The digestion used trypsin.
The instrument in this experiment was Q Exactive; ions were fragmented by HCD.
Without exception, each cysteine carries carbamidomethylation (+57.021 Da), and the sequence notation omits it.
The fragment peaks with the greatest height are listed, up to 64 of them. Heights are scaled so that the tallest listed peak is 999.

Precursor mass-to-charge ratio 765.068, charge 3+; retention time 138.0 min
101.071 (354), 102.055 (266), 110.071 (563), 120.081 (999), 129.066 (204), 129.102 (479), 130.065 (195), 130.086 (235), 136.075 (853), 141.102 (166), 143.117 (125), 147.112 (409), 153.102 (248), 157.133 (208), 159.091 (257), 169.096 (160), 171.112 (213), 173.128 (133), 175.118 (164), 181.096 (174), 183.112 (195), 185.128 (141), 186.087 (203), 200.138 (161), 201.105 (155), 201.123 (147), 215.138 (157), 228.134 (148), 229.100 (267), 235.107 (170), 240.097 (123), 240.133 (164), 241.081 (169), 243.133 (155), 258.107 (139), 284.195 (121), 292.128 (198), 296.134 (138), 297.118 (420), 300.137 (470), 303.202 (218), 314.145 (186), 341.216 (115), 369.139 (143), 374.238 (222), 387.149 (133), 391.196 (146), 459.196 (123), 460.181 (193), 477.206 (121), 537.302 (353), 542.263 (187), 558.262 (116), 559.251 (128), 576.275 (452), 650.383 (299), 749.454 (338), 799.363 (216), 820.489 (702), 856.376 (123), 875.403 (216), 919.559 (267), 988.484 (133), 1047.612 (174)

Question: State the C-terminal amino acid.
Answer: Lysine, written K.

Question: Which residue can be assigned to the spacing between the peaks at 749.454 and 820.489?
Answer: With a residue mass of 71.037, alanine (A) matches the gap of 71.035.

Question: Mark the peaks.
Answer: 147.112: y1, 303.202: y3, 374.238: y4, 537.302: y5, 650.383: y6, 749.454: y7, 820.489: y8, 919.559: y9, 1047.612: y10, 186.087: b2, 314.145: b3, 477.206: b4, 576.275: b5, 875.403: b8, 988.484: b9, 129.102: y1-H2O, 130.086: y1-NH3, 296.134: b3-H2O, 297.118: b3-NH3, 459.196: b4-H2O, 460.181: b4-NH3, 558.262: b5-H2O, 559.251: b5-NH3, 101.071: a1, 129.066: AG internal, 143.117: VA-CO internal, 157.133: AI-CO internal, 171.112: VA internal, 185.128: AI internal, 200.138: QV-CO internal, 201.105: PM-CO internal, 215.138: IE-CO internal, 228.134: QV internal, 229.100: PM internal, 235.107: YA internal, 240.097: EQ-H2O internal, 243.133: IE internal, 258.107: EQ internal, 284.195: AVI internal, 292.128: QY internal, 300.137: PMA internal, 369.139: EEQ-H2O internal, 387.149: EEQ internal, 391.196: QYV internal, 542.263: PMAIE internal, 102.055: E immonium, 136.075: Y immonium

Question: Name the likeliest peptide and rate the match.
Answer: QGQYVPMAIEEQVAVIYAGVK
Match probability: 0.99

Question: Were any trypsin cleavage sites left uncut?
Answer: No, none.

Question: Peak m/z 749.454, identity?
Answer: It is y7 at m/z 749.454: the last 7 residues (VIYAGVK), charge 1+.

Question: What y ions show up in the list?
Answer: y1, y3, y4, y5, y6, y7, y8, y9 and y10.